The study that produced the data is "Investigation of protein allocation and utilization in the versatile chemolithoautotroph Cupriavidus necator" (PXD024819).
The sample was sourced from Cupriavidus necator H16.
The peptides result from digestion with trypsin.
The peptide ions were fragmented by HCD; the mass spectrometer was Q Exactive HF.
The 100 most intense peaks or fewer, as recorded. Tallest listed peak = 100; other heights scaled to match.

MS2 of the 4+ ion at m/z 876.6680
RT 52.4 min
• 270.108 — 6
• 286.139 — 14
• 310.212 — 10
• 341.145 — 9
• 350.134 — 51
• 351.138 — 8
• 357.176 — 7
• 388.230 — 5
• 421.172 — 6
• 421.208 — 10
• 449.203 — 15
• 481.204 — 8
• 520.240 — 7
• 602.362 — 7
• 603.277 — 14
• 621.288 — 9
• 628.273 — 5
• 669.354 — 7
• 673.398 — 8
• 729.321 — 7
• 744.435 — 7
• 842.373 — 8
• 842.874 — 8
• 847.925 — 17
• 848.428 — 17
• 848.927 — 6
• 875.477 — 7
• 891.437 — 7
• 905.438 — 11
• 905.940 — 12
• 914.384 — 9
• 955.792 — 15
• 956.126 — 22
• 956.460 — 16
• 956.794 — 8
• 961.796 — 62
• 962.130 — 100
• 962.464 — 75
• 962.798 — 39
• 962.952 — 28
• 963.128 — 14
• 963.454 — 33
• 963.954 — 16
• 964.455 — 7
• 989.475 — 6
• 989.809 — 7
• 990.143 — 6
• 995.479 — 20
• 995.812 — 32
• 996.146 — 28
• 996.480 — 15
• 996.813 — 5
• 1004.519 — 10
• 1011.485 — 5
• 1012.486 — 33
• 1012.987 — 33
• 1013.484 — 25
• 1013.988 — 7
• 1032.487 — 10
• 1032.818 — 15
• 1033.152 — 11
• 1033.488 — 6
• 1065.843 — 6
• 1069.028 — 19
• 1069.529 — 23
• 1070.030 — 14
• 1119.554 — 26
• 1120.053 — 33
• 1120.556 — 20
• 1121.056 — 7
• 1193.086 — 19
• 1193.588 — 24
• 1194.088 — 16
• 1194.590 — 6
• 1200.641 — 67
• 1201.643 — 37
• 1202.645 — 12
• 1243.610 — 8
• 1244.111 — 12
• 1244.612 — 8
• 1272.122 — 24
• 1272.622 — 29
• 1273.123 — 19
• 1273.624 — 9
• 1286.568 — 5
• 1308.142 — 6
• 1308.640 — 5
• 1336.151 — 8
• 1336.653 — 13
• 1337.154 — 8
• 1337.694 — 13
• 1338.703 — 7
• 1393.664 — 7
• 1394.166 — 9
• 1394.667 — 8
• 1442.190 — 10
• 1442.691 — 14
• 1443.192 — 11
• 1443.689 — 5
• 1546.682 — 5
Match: YGEVATPDGAGTFTLVDDYGHHPVEMAATLAAAR
Probability: 99%
Elemental formula: C154H231N41O51S
Calculated monoisotopic mass: 3502.6463 Da
Matched intensity: 84%
Backbone bonds with an ion: 22 of 33
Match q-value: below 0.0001
Measured neutral mass: 3502.643 Da
Identified fragments:
* 270.108 = int PDG
* 286.139 = int GEV
* 341.145 = int PDGA
* 350.134 = b3
* 351.138 = b3 iso1
* 357.176 = int GEVA
* 388.230 = y4
* 421.208 = a4
* 449.203 = b4
* 520.240 = b5
* 602.362 = y6
* 603.277 = b6-H2O
* 621.288 = b6
* 669.354 = y13++
* 673.398 = y7
* 744.435 = y8
* 847.925 = y16++
* 848.428 = y16++ iso1
* 848.927 = y16++ iso2
* 905.438 = y17++
* 905.940 = y17++ iso1
* 961.796 = y28+++
* 962.130 = y28+++ iso1
* 962.464 = y28+++ iso2
* 962.798 = y28+++ iso3
* 962.952 = y18++
* 963.454 = y18++ iso1
* 963.954 = y18++ iso2
* 964.455 = y18++ iso3
* 995.479 = y29+++
* 995.812 = y29+++ iso1
* 996.146 = y29+++ iso2
* 996.480 = y29+++ iso3
* 1004.519 = y10
* 1012.486 = y19++
* 1012.987 = y19++ iso1
* 1013.484 = y19++ iso2
* 1013.988 = y19++ iso3
* 1069.028 = y20++
* 1069.529 = y20++ iso1
* 1070.030 = y20++ iso2
* 1119.554 = y21++
* 1120.053 = y21++ iso1
* 1120.556 = y21++ iso2
* 1121.056 = y21++ iso3
* 1193.086 = y22++
* 1193.588 = y22++ iso1
* 1194.088 = y22++ iso2
* 1194.590 = y22++ iso3
* 1200.641 = y12
* 1201.643 = y12 iso1
* 1202.645 = y12 iso2
* 1243.610 = y23++
* 1244.111 = y23++ iso1
* 1244.612 = y23++ iso2
* 1272.122 = y24++
* 1272.622 = y24++ iso1
* 1273.123 = y24++ iso2
* 1273.624 = y24++ iso3
* 1336.151 = y26++
* 1336.653 = y26++ iso1
* 1337.154 = y26++ iso2
* 1337.694 = y13
* 1338.703 = y13 iso1
* 1393.664 = y27++
* 1394.166 = y27++ iso1
* 1394.667 = y27++ iso2
* 1442.190 = y28++
* 1442.691 = y28++ iso1
* 1443.192 = y28++ iso2
* 1443.689 = y28++ iso3